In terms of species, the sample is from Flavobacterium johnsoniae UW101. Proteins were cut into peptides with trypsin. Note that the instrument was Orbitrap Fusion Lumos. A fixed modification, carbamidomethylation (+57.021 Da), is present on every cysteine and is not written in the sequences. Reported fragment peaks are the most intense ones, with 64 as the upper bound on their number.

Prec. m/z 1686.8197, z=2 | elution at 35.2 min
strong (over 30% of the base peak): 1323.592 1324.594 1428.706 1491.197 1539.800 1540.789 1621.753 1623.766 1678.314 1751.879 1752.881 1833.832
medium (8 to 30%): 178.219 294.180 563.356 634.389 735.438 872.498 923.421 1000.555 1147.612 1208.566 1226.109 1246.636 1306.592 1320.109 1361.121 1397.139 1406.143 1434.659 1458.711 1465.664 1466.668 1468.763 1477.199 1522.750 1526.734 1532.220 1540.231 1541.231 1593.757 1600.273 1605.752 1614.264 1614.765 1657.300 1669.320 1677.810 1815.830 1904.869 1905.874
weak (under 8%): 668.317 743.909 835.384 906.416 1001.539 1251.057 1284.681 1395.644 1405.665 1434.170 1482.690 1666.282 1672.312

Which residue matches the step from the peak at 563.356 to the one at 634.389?
Taking the difference yields 71.033, in agreement with alanine (A), residue mass 71.037.

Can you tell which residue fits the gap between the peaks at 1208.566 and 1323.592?
A gap of 115.026 fits aspartate (D), residue mass 115.027.

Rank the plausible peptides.
YKWSVSGDREDAAGVPDAPSHFQHTAGLVFK
Estimated confidence: high, 99%

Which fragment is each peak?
[(294.180, "y2"), (563.356, "y5"), (634.389, "y6"), (735.438, "y7"), (872.498, "y8"), (923.421, "b8"), (1000.555, "y9"), (1147.612, "y10"), (1208.566, "b10"), (1284.681, "y11"), (1323.592, "b11"), (1324.594, "b11 iso1"), (1361.121, "b25-H2O++"), (1397.139, "b26-NH3++"), (1465.664, "b13"), (1466.668, "b13 iso1"), (1468.763, "y13"), (1532.220, "y29-H2O++"), (1539.800, "y14"), (1540.231, "b29++"), (1541.231, "y29++"), (1593.757, "a15"), (1621.753, "b15"), (1677.810, "precursor-H2O++"), (1678.314, "precursor-NH3++"), (1751.879, "y16"), (1752.881, "y16 iso1"), (1815.830, "b17-H2O"), (1833.832, "b17"), (1904.869, "b18"), (1905.874, "b18 iso1")]